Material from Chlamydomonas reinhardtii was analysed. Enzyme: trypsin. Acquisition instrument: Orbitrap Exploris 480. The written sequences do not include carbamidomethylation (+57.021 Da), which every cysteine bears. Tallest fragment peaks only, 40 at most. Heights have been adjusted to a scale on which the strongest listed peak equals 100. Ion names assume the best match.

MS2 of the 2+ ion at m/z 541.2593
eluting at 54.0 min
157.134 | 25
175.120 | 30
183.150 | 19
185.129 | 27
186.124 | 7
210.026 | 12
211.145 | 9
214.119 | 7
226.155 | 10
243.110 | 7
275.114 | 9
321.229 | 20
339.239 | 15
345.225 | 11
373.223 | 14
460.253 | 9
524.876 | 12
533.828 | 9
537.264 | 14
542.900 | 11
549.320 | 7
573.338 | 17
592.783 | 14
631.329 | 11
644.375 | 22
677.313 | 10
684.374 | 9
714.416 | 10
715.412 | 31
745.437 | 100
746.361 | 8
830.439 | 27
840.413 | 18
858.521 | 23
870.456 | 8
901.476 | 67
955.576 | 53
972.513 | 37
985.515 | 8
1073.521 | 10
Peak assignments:
* 175.12 = y1 +R
* 243.11 = b2 +NQ
Proposed peptide: NQGFSLMER (90%)
PTMs: none
Chemical formula: C45H72N14O15S
Calculated monoisotopic mass: 1080.5022 Da
Intensity explained: 5%
Backbone bonds with an ion: 2 of 8
From protein: Plasma membrane ATPase (PMA2, Q93Z22)
Residues: 854-862
Taxon: Chlamydomonas reinhardtii
Precursor neutral mass: 1080.504 Da
Order not fixed by the main ion series: N1-Q2, G3-E8